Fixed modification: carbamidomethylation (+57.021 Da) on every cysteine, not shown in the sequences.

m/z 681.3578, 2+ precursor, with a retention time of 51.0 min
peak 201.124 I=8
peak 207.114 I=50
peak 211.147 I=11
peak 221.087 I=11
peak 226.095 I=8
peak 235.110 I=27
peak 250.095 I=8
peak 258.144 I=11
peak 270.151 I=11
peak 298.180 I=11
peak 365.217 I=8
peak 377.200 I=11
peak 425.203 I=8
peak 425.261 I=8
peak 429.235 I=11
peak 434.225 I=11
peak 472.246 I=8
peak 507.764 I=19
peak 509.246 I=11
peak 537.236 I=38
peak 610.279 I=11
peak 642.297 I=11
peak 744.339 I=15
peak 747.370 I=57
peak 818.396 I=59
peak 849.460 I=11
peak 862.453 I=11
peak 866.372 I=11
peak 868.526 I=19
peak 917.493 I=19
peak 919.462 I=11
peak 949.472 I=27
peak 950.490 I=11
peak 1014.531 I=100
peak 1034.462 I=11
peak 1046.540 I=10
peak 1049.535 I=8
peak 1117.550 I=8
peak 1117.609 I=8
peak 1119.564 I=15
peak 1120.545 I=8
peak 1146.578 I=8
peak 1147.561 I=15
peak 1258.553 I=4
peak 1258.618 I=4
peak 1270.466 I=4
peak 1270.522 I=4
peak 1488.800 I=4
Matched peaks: 377.200 [y3] | 537.236 [y4] | 747.370 [y6] | 818.396 [y7] | 917.493 [y8] | 1014.531 [y9] | 507.764 [y9^2] | 235.110 [b2] | 258.144 [y2-H2O] | 207.114 [a2] | 365.217 [PVAP internal]
Suggested sequence: AYIPVAPICTEK, probability 99%
Modified residues: only the fixed ones
Monoisotopic mass: 1360.7061 Da
Mass error: -3.7 ppm
Matched intensity: 52%
Bond coverage: 7 of 11
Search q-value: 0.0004
Order not shown by the fragments: A1-Y2, P7-I8, T10-K12

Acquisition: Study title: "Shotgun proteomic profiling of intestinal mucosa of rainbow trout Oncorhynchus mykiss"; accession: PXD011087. organism=Oncorhynchus mykiss. Rainbow trout were bath-exposed to Yersinia ruckeri biotype 1 (CSF007-82) or biotype 2 (A7959-11), or mock-exposed to sterile broth, and the posterior intestinal mucosa was sampled to profile proteome changes. Pools of three fish form three biological replicates per group; these runs are the information-dependent acquisition runs at 3 days post exposure. Proteolysis: trypsin. MS used: TripleTOF 5600.